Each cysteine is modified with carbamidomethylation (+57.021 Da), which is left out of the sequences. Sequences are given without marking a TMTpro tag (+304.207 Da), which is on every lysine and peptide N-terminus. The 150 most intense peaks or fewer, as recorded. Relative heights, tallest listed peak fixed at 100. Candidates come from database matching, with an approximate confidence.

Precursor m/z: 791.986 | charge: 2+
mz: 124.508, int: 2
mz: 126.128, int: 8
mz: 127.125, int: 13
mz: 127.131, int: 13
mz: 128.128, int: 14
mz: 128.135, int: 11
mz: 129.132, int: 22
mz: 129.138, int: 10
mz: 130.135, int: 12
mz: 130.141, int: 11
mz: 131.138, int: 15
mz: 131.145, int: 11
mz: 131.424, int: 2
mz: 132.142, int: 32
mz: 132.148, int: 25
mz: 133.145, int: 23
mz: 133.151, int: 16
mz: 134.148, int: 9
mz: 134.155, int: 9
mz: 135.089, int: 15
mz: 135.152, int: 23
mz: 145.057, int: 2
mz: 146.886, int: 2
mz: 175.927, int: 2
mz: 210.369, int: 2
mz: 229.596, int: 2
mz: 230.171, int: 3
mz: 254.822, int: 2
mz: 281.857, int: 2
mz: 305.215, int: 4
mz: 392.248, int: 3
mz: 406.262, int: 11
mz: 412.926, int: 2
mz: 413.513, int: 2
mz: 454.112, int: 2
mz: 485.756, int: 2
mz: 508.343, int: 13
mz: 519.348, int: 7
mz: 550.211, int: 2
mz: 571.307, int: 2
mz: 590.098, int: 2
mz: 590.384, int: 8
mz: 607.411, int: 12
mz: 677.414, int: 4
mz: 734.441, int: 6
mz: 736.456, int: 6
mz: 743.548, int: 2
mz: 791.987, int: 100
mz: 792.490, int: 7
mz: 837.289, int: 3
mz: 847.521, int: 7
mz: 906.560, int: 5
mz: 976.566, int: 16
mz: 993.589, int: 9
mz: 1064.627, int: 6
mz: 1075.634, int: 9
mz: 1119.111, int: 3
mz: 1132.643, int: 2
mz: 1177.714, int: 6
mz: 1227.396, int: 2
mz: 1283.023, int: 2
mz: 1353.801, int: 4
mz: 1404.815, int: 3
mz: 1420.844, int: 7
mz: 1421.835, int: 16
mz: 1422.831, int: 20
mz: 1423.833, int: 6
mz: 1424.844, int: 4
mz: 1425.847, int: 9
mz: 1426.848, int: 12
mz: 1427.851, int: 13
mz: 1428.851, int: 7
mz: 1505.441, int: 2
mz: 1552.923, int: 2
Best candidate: TLASGLEVGK
Probability: 99%
Mods: only the fixed ones
Elemental formula: C58[13C]14H125N13[15N]4O21
Calculated mass: 1581.9587 Da
Intensity explained: 75%
Cleavages seen: 9 of 9
Protein: Sodium/potassium-transporting ATPase subunit alpha-3 (Atp1a3, Q6PIC6)
Residues: 262-271
Measured neutral mass: 1581.957 Da
Termini: one end was not made by the enzyme
Order taken from the database: none
Marked peaks: reporter ion at 126.13, reporter ion at 127.13, reporter ion at 127.13, reporter ion at 128.13, reporter ion at 128.14, reporter ion at 129.13, reporter ion at 129.14, reporter ion at 130.14, reporter ion at 130.14, reporter ion at 131.14, reporter ion at 131.15, reporter ion at 132.14, reporter ion at 132.15, reporter ion at 133.15, reporter ion at 133.15, reporter ion at 134.15, reporter ion at 134.16, reporter ion at 135.15, intact tag at 305.22, b1 at 406.26, y2 at 508.34, b2 at 519.35, b3 at 590.38, y3 at 607.41, b4 at 677.41, b5 at 734.44, y4 at 736.46, precursor^2 at 791.99, precursor^2 13C at 792.49, b6 at 847.52, y6 at 906.56, b7 at 976.57, y7 at 993.59, y8 at 1064.63, b8 at 1075.63, b9 at 1132.64, y9 at 1177.71

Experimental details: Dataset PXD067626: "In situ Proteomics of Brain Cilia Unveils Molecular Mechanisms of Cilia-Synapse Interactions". Derived from Mus musculus. Conditions of this sample: extract: streptavidin-enriched biotinylated proteins; fraction: fraction 7. For digestion, trypsin was used. Fragmentation was done with HCD.